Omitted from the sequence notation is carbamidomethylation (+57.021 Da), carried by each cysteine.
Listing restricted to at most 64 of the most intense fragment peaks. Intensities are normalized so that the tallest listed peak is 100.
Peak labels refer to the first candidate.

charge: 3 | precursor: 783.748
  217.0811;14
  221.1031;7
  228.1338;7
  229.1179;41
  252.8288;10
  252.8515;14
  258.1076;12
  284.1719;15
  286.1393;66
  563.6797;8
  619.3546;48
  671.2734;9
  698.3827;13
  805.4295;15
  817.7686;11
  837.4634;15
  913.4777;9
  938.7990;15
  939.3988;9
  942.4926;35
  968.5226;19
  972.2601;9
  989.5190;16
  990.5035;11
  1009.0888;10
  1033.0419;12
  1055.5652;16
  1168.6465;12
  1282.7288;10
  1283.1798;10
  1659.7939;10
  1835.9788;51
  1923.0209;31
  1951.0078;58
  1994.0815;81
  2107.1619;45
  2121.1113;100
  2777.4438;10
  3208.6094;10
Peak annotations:
y5: 619.3546
y6: 805.4295
y7: 942.4926
y14: 1835.9788
y15: 1951.0078
y17: 2121.1113
b2: 229.1179
b3: 286.1393
Suggested sequence: DLGLDYLDLYLIHWPLSFR
How sure: near certain, 99%
Not ruled out: none close
Chemical formula: C114H165N25O29
Backbone bonds with an ion: 7 of 18
Measured neutral mass: 2348.222 Da

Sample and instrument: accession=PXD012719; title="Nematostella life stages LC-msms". The analysed material came from Nematostella vectensis. The proteins were cleaved with trypsin. Instrument: Q Exactive. Note that fragments of known charge are reported as if singly charged.